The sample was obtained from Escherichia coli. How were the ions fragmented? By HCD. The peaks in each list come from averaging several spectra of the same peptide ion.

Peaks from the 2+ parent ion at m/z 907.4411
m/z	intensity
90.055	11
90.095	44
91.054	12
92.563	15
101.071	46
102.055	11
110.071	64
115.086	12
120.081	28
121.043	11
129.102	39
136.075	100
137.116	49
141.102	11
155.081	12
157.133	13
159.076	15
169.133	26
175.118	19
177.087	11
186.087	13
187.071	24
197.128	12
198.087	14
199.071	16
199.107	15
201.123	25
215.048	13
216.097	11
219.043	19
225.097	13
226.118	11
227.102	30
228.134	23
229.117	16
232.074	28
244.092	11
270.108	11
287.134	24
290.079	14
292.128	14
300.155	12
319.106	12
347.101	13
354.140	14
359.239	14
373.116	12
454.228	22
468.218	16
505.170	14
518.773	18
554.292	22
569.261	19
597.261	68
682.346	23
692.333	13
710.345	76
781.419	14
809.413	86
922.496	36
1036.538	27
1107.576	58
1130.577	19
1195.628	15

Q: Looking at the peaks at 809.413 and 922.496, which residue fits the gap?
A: Gap of 113.083 observed, consistent with residue mass 113.084 for leucine or isoleucine (L/I).

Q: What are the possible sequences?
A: SGVSHELVLNAIADCQSA, probability 0.99

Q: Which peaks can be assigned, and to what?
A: 90.055: y_1 +A | 177.087: y_2 +S | 468.218: b_5 | 597.261: b_6 +E | 710.345: b_7 +L | 809.413: b_8 +V | 922.496: b_9 +L | 1036.538: b_10 +N | 518.773: b_10++ | 1107.576: b_11 +A | 554.292: b_11++ | 159.076: y_2-H2O | 287.134: y_3-H2O | 505.170: y_5-H2O | 226.118: b_3-H2O | 692.333: b_7-H2O | 569.261: a_6 | 682.346: a_7 | 781.419: a_8 | 290.079: ADC internal | 300.155: IAD internal | 319.106: CQS internal | 347.101: DCQ internal | 354.140: SHE internal | 101.071: imm(Q) | 102.055: imm(E) | 110.071: imm(H)

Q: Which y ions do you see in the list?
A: y1 and y2.